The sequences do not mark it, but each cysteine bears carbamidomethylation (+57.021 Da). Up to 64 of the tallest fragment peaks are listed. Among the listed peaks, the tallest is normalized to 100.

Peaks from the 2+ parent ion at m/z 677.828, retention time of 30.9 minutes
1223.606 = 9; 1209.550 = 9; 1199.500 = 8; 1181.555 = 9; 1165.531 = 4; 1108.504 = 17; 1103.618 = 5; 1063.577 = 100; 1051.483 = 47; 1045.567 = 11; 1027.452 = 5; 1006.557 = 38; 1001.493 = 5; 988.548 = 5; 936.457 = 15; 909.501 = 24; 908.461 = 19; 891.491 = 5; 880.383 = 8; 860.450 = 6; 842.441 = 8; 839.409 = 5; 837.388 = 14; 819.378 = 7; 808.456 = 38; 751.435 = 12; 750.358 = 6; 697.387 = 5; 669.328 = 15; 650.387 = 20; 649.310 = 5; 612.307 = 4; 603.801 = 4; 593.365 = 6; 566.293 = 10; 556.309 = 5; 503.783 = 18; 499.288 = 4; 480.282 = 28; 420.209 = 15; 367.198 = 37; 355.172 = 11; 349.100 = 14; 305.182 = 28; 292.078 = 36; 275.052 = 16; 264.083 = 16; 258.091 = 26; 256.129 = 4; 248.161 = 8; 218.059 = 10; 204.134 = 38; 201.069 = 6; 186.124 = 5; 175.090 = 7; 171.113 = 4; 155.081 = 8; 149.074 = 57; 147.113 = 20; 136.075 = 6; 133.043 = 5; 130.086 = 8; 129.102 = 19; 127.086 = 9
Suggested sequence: MCGPTGTGILYGK
Confidence: almost certain, 99%
Modifications: only the fixed ones
Formula: C58H95N15O18S2
Share of listed intensity explained: 57%
Bond coverage: 12 of 12
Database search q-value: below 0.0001
Protein: Cysteine desulfurase (Fjoh_1178, A5FKQ2)
Taxon: Flavobacterium johnsoniae
Ion assignments:
1223.606 = 9 y12; 1209.550 = 9 unknown; 1199.500 = 8 unknown; 1181.555 = 9 unknown; 1165.531 = 4 unknown; 1108.504 = 17 unknown; 1103.618 = 5 unknown; 1063.577 = 100 y11; 1051.483 = 47 unknown; 1045.567 = 11 y11-H2O; 1027.452 = 5 unknown; 1006.557 = 38 y10; 1001.493 = 5 unknown; 988.548 = 5 y10-H2O; 936.457 = 15 unknown; 909.501 = 24 y9; 908.461 = 19 unknown; 891.491 = 5 y9-H2O; 880.383 = 8 unknown; 860.450 = 6 unknown; 842.441 = 8 unknown; 839.409 = 5 unknown; 837.388 = 14 unknown; 819.378 = 7 unknown; 808.456 = 38 y8; 751.435 = 12 y7; 750.358 = 6 unknown; 697.387 = 5 unknown; 669.328 = 15 unknown; 650.387 = 20 y6; 649.310 = 5 unknown; 612.307 = 4 y12^2; 603.801 = 4 unknown; 593.365 = 6 y5; 566.293 = 10 unknown; 556.309 = 5 unknown; 503.783 = 18 y10^2; 499.288 = 4 unknown; 480.282 = 28 y4; 420.209 = 15 unknown; 367.198 = 37 y3; 355.172 = 11 unknown; 349.100 = 14 b3; 305.182 = 28 unknown; 292.078 = 36 b2; 275.052 = 16 unknown; 264.083 = 16 a2; 258.091 = 26 unknown; 256.129 = 4 int. GPT; 248.161 = 8 unknown; 218.059 = 10 int. CG; 204.134 = 38 y2; 201.069 = 6 unknown; 186.124 = 5 y2-H2O; 175.090 = 7 unknown; 171.113 = 4 int. GI; 155.081 = 8 int. GP; 149.074 = 57 unknown; 147.113 = 20 y1; 136.075 = 6 imm(Y); 133.043 = 5 imm(C(cam)); 130.086 = 8 y1-NH3; 129.102 = 19 y1-H2O; 127.086 = 9 int. GP-CO

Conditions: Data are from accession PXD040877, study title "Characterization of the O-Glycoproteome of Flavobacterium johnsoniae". Source organism: Flavobacterium johnsoniae UW101. Recorded for this sample: strain: UW101; extract: SDS-PAGE gel bands, trypsin digest. The enzyme used for digestion was trypsin. The peptides were measured on Orbitrap Fusion Lumos.